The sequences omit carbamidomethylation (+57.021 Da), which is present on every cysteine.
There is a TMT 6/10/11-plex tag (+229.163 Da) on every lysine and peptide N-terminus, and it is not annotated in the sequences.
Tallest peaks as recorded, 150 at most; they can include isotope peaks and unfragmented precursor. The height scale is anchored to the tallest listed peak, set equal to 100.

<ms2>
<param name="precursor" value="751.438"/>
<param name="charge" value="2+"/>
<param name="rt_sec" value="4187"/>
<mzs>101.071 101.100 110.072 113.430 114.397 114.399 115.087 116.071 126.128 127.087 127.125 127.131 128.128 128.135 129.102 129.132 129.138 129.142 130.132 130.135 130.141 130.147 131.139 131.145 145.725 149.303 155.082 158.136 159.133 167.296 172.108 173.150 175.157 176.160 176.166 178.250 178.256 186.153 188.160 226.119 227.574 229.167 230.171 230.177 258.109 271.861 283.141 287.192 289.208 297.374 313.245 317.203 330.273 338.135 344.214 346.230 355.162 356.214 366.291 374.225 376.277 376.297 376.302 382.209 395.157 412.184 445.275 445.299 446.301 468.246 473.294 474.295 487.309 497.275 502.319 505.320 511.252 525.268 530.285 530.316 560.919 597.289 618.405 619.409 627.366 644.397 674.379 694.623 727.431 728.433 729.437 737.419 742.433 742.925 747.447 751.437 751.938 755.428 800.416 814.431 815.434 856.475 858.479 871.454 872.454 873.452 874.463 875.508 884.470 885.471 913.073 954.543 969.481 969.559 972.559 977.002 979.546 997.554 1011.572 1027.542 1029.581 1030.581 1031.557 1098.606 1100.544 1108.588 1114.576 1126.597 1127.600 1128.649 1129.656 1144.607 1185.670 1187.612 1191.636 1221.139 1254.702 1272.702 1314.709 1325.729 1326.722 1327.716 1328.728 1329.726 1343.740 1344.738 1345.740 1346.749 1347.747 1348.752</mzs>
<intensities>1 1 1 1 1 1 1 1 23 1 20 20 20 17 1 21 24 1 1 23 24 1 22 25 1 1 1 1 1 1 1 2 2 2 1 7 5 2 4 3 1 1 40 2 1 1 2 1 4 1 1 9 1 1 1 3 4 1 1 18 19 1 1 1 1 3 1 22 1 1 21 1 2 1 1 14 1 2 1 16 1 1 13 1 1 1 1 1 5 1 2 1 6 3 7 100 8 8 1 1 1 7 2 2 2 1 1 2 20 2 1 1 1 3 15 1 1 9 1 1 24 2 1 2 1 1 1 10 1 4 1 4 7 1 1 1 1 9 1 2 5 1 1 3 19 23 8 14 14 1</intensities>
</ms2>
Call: SGVGPQEIEK
Confidence in the match: very strong, 99%
Modified residues: only the fixed ones; Monoisotopic mass: 1500.8554 Da; Matched intensity: 80%; Bonds covered: 9 of 9; Protein match: Acriflavin resistance protein (Dhaf_4520, B8FWM3); Residues: 52-61; Measured neutral mass: 1500.861 Da; Termini: one end was not made by the enzyme; Order not shown by the fragments: none
Marked peaks: y1 +K (376.277), y2 +E (505.320), y3 +I (618.405), y4 +E (747.447), y5 +Q (875.508), y6 +P (972.559), y7 +G (1029.581), y8 +V (1128.649), y9 +G (1185.670), b1 +S (317.203), b2 +G (374.225), b3 +V (473.294), b4 +G (530.316), b5 +P (627.366), b6 +Q (755.428), b7 +E (884.470), b8 +I (997.554), b9 +E (1126.597), y2-H2O (487.309), y4-H2O (729.437), y5-NH3 (858.479), y6-H2O (954.543), y7-H2O (1011.572), b2-H2O (356.214), b6-H2O (737.419), b8-H2O (979.546), b9-H2O (1108.588), a1 (289.208), a2 (346.230), a3 (445.299), a4 (502.319), a6 (727.431), a7 (856.475), a8 (969.559), a9 (1098.606), prec-H2O^2+ (742.433), prec-NH3^2+ (742.925), prec^2+ (751.437), int. GP-CO (127.087), int. GP (155.082), int. PQ (226.119), int. QE (258.109), int. GPQ (283.141), int. PQE (355.162), int. VGPQ (382.209), int. GPQE (412.184), int. PQEI (468.246), int. PQEIE (597.289), immonium Q (101.071), cleaved tag (230.171), reporter (126.128), reporter (127.125), reporter (127.131), reporter (128.128), reporter (128.135), reporter (129.132), reporter (129.138), reporter (129.142), reporter (130.132), reporter (130.135), reporter (130.141), reporter (130.147), reporter (131.139), reporter (131.145), a3 isotope (446.301), b3 isotope (474.295), y3 isotope (619.409), a6 isotope (728.433), prec^2+ isotope (751.938), b7 isotope (885.471), y7 isotope (1030.581), b9 isotope (1127.600), y8 isotope (1129.656)

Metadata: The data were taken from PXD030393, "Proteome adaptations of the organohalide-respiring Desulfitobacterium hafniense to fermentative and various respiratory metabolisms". The origin of the sample is Desulfitobacterium hafniense DCB-2. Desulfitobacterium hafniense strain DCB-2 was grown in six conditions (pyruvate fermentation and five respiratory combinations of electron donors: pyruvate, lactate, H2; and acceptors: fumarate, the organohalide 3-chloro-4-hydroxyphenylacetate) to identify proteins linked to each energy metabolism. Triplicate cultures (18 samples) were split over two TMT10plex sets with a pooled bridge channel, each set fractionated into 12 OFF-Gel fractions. Sample details: strain: DCB-2; material: cells; extract: OFF-Gel peptide fraction; fraction: 03. The proteins underwent trypsin digestion. Spectra were recorded on Orbitrap Fusion Lumos using HCD fragmentation.